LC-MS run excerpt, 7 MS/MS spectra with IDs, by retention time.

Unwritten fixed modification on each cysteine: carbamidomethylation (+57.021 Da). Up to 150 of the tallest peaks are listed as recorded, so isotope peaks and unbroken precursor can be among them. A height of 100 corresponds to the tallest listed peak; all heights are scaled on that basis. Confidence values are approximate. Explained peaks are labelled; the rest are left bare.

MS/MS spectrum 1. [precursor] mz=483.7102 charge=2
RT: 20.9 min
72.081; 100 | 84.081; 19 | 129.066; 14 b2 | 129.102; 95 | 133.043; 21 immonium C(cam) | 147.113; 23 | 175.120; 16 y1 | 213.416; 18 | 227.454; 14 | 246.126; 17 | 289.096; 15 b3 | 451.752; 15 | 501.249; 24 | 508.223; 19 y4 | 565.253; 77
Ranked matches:
1. GACIGEM(ox)GR | strong, 90%

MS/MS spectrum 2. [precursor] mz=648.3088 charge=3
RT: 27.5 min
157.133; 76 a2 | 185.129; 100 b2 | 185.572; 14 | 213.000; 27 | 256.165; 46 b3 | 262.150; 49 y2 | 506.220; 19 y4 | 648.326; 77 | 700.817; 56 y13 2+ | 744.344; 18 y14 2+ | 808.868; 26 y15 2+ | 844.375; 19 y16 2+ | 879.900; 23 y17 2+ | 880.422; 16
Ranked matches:
1. LAAAESPAAGTERPDDESR | strong, 90%

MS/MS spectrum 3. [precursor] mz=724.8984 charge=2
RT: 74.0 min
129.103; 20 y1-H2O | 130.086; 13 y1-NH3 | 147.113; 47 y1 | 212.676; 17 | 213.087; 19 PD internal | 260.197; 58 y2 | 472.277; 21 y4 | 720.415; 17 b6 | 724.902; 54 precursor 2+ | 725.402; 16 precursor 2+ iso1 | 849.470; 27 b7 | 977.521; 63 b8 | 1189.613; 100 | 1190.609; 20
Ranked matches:
1. RVFAVFEQPDLK | strong, 90%

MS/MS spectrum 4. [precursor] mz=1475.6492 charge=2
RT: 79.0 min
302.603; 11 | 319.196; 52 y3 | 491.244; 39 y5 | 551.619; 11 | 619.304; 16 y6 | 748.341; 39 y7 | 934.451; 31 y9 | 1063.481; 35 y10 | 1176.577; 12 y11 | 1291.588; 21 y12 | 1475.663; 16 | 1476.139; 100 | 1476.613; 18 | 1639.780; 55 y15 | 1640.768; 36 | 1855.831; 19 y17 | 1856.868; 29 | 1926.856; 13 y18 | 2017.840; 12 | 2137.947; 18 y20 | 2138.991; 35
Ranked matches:
1. SYDEGFNPNATDGYKDIESVEQGDTAK | strong, 90%

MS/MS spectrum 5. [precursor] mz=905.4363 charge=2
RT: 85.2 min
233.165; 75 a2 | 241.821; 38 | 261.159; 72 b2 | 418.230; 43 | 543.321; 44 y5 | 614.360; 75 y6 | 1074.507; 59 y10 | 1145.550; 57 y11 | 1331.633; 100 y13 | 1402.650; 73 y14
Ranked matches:
1. LFFAGEATDEDAPGTLR | strong, 90%

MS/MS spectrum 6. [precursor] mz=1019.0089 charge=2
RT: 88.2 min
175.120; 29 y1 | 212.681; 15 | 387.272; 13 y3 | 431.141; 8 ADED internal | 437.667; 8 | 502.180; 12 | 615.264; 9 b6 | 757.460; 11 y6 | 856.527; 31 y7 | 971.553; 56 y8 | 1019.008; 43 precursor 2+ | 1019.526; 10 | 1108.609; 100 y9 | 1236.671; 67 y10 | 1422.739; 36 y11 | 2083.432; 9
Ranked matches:
1. IADEDAWQHDVQIELVR | very strong, 99%

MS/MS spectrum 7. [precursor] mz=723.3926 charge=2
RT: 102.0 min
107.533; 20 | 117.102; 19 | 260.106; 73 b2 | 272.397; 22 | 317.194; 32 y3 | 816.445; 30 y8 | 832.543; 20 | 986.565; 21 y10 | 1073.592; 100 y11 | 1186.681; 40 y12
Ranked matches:
1. VCLSGLTAVIDAAR | strong, 90%

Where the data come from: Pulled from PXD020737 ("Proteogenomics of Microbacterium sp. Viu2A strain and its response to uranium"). Source species: Microbacterium sp. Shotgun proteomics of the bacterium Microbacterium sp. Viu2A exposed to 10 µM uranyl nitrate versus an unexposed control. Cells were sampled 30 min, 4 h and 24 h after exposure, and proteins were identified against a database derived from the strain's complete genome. Proteins were subjected to digestion with trypsin. Instrument: Q Exactive HF.